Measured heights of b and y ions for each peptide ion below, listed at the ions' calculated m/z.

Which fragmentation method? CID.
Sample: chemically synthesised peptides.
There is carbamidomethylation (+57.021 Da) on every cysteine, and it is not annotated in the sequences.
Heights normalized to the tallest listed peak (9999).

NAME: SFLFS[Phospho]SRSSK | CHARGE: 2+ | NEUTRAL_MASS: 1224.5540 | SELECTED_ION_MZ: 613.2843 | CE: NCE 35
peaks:
564.31 | 9999 <y5>
453.20 | 300 <b7^2>
496.72 | 300 <b8^2>
235.11 | 200 <b2>
348.19 | 200 <b3>
731.31 | 200 <y6>
477.28 | 100 <y4>
495.26 | 100 <b4>
569.77 | 100 <y9^2>
878.38 | 100 <y7>

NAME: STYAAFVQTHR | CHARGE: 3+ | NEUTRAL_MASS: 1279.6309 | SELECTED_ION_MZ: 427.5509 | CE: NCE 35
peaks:
546.78 | 9999 <y9^2>
465.25 | 1700 <y8^2>
189.09 | 800 <b2>
413.23 | 400 <y3>
541.28 | 400 <y4>
597.31 | 300 <y10^2>
394.21 | 200 <y6^2>
312.18 | 100 <y2>
640.35 | 100 <y5>

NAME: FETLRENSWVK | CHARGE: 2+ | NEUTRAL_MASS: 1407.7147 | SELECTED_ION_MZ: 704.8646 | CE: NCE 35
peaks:
1262.62 | 9999 <b10>
566.81 | 7597 <y9^2>
1163.55 | 7597 <b9>
977.47 | 3200 <b8>
890.44 | 1899 <b7>
633.34 | 1700 <y5>
647.35 | 1700 <b5>
776.39 | 1700 <b6>
631.33 | 1600 <y10^2>
246.18 | 1300 <y2>
1132.61 | 1100 <y9>
519.29 | 1000 <y4>
582.28 | 1000 <b9^2>
762.38 | 1000 <y6>
277.12 | 900 <b2>
432.26 | 900 <y3>
516.29 | 600 <y8^2>
918.48 | 600 <y7>
378.17 | 500 <b3>
1031.56 | 500 <y8>
445.72 | 400 <b7^2>
459.74 | 300 <y7^2>
489.24 | 300 <b8^2>
491.25 | 300 <b4>
1261.65 | 200 <y10>
388.70 | 100 <b6^2>

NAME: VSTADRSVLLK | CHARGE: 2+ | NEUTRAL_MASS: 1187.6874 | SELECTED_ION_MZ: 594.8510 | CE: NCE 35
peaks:
1042.59 | 9999 <b10>
929.51 | 9198 <b9>
545.32 | 4499 <y10^2>
715.48 | 4499 <y6>
816.42 | 3999 <b8>
501.80 | 3601 <y9^2>
260.20 | 2500 <y2>
373.28 | 1800 <y3>
830.51 | 1600 <y7>
451.28 | 1500 <y8^2>
901.55 | 1400 <y8>
465.26 | 1300 <b9^2>
559.38 | 1300 <y5>
474.22 | 1100 <b5>
1002.59 | 1100 <y9>
472.35 | 700 <y4>
630.32 | 700 <b6>
717.35 | 700 <b7>
358.24 | 500 <y6^2>
521.80 | 500 <b10^2>
288.16 | 400 <b3>
1089.63 | 400 <y10>
187.11 | 300 <b2>
415.76 | 300 <y7^2>
408.71 | 200 <b8^2>
359.19 | 100 <b4>

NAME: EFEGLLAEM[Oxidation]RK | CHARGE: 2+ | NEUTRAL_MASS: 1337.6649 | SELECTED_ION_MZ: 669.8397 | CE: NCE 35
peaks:
650.33 | 9999 <y5>
763.41 | 9101 <y6>
467.26 | 6401 <y8^2>
531.78 | 5600 <y9^2>
579.29 | 5000 <y4>
605.32 | 5000 <y10^2>
933.52 | 3899 <y8>
450.25 | 3601 <y3>
576.27 | 2199 <b5>
596.79 | 2099 <b10^2>
1062.56 | 1800 <y9>
1192.57 | 1600 <b10>
689.35 | 1400 <b6>
889.43 | 1200 <b8>
277.12 | 1100 <b2>
760.39 | 1100 <b7>
876.50 | 1100 <y7>
463.18 | 900 <b4>
382.21 | 800 <y6^2>
438.75 | 800 <y7^2>
303.21 | 700 <y2>
406.16 | 400 <b3>
1036.47 | 300 <b9>
1209.63 | 300 <y10>
325.67 | 200 <y5^2>

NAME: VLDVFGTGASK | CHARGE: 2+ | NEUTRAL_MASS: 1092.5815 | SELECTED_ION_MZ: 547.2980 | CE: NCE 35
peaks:
881.44 | 9999 <y9>
667.34 | 7900 <y7>
520.27 | 4399 <y6>
328.19 | 2700 <b3>
427.26 | 2500 <b4>
574.32 | 2199 <b5>
213.16 | 1899 <b2>
766.41 | 1899 <y8>
362.20 | 700 <y4>
463.25 | 600 <y5>
732.39 | 400 <b7>
860.45 | 400 <b9>
994.52 | 400 <y10>
234.14 | 300 <y2>
305.18 | 300 <y3>
497.76 | 300 <y10^2>
631.34 | 300 <b6>
789.41 | 200 <b8>
947.48 | 200 <b10>
441.22 | 100 <y9^2>

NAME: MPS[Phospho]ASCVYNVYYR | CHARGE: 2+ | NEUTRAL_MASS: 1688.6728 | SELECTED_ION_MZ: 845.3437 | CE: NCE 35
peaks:
877.42 | 9999 <y6>
501.25 | 8900 <y3>
779.82 | 6498 <y12^2>
714.36 | 6298 <y5>
1136.52 | 5097 <y8>
976.33 | 4599 <b8>
731.30 | 4099 <y11^2>
1223.55 | 3601 <y9>
600.31 | 2500 <y4>
338.18 | 2099 <y2>
1294.59 | 2099 <y10>
813.27 | 1999 <b7>
1189.44 | 1100 <b10>
396.10 | 900 <b3>
568.76 | 700 <y8^2>
1090.37 | 600 <b9>
1461.59 | 600 <y11>
467.14 | 500 <b4>
1352.51 | 500 <b11>
554.17 | 300 <b5>
612.28 | 300 <y9^2>
647.80 | 300 <y10^2>
714.20 | 300 <b6>
1515.57 | 300 <b12>
439.21 | 200 <y6^2>

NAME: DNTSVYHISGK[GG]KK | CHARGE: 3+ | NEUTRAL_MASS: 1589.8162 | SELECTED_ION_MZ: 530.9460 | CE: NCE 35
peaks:
681.38 | 9999 <y11^2>
630.86 | 9901 <y10^2>
537.81 | 2500 <y8^2>
587.34 | 2199 <y9^2>
230.08 | 1200 <b2>
456.27 | 800 <y7^2>
331.12 | 700 <b3>
661.40 | 700 <y5>
387.75 | 500 <y6^2>
509.24 | 300 <b9^2>
574.37 | 300 <y4>
774.48 | 300 <y6>

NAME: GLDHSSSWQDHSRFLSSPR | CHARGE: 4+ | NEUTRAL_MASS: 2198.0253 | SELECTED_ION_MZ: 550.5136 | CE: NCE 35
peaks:
601.31 | 9999 <y10^2>
592.95 | 7001 <y15^3>
475.26 | 5600 <y8^2>
665.34 | 5200 <y11^2>
362.86 | 4899 <y9^3>
543.79 | 4199 <y9^2>
638.64 | 3300 <y16^3>
534.93 | 2300 <y13^3>
446.24 | 2099 <y4>
888.92 | 1899 <y15^2>
505.92 | 1800 <y12^3>
498.56 | 1700 <b13^3>
499.72 | 1700 <b9^2>
563.94 | 1700 <y14^3>
684.29 | 1400 <b7>
758.38 | 1200 <y12^2>
435.69 | 1100 <b8^2>
845.41 | 1000 <y14^2>
401.21 | 900 <y10^3>
423.20 | 900 <b4>
431.75 | 900 <y7^2>
510.23 | 800 <b5>
870.37 | 800 <b8>
443.89 | 700 <y11^3>
597.26 | 600 <b6>
585.27 | 500 <b15^3>
706.39 | 500 <y6>
801.89 | 500 <y13^2>
1113.46 | 500 <b10>
614.28 | 400 <b16^3>
625.76 | 400 <b11^2>
171.11 | 300 <b2>
359.20 | 300 <y3>
417.51 | 300 <b11^3>
559.32 | 300 <y5>
272.17 | 200 <y2>
286.14 | 200 <b3>
643.29 | 200 <b17^3>
669.28 | 200 <b12^2>
675.65 | 200 <b18^3>
747.33 | 200 <b13^2>
820.86 | 200 <b14^2>
998.43 | 200 <b9>
175.12 | 100 <y1>
255.62 | 100 <b5^2>

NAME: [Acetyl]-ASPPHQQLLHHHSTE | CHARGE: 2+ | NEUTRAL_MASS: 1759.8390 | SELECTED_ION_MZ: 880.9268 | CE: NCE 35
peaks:
780.89 | 9999 <y13^2>
824.40 | 3899 <y14^2>
747.32 | 2800 <y6>
860.40 | 2199 <y7>
713.36 | 2099 <b12^2>
683.83 | 1700 <y11^2>
1014.54 | 1700 <b9>
1151.60 | 1700 <b10>
610.26 | 1600 <y5>
473.20 | 1500 <y4>
901.45 | 1400 <b8>
1288.65 | 1300 <b11>
732.36 | 1100 <y12^2>
756.88 | 1000 <b13^2>
507.77 | 900 <b9^2>
788.37 | 900 <b7>
532.25 | 500 <b5>
644.83 | 500 <b11^2>
660.31 | 500 <b6>
973.48 | 500 <y8>
1463.71 | 400 <y12>
1101.54 | 300 <y9>
1366.66 | 300 <y11>
551.28 | 200 <y9^2>
576.30 | 200 <b10^2>
615.30 | 200 <y10^2>
807.40 | 200 <b14^2>
1229.60 | 200 <y10>
430.70 | 100 <y7^2>
1560.77 | 100 <y13>

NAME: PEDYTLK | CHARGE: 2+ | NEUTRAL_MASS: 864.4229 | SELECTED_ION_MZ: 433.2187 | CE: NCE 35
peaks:
639.33 | 9999 <y5>
768.38 | 5898 <y6>
342.13 | 3200 <b3>
227.10 | 2600 <b2>
524.31 | 2600 <y4>
147.11 | 2199 <y1>
719.32 | 1300 <b6>
606.24 | 1100 <b5>
260.20 | 900 <y2>
505.19 | 800 <b4>
361.24 | 600 <y3>
384.69 | 200 <y6^2>
320.17 | 100 <y5^2>

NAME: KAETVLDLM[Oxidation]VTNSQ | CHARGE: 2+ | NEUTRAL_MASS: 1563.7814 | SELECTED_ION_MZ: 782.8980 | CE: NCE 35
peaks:
709.86 | 9999 <b13^2>
642.38 | 7206 <b6>
1116.60 | 7206 <b10>
870.49 | 6161 <b8>
757.41 | 5234 <b7>
695.30 | 5117 <y6>
1017.53 | 4533 <b9>
1036.50 | 4301 <y9>
923.41 | 3952 <y8>
529.30 | 3838 <b5>
1217.64 | 3371 <b11>
808.39 | 3022 <y7>
548.27 | 2790 <y5>
1331.69 | 2790 <b12>
449.20 | 2673 <y4>
1418.72 | 2093 <b13>
666.35 | 1047 <b12^2>
234.11 | 930 <y2>
348.15 | 930 <y3>
1135.57 | 698 <y10>
329.18 | 581 <b3>
430.23 | 581 <b4>
609.33 | 581 <b11^2>
1236.61 | 581 <y11>
558.80 | 465 <b10^2>
1365.66 | 349 <y12>

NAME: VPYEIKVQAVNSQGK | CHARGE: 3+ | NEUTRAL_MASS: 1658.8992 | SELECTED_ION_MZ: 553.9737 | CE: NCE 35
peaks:
732.40 | 9999 <y13^2>
780.92 | 3141 <y14^2>
650.86 | 2571 <y12^2>
586.34 | 2285 <y11^2>
489.23 | 1428 <b4>
514.79 | 571 <b9^2>
533.27 | 571 <y5>
703.37 | 571 <y7>
529.80 | 286 <y10^2>
632.34 | 286 <y6>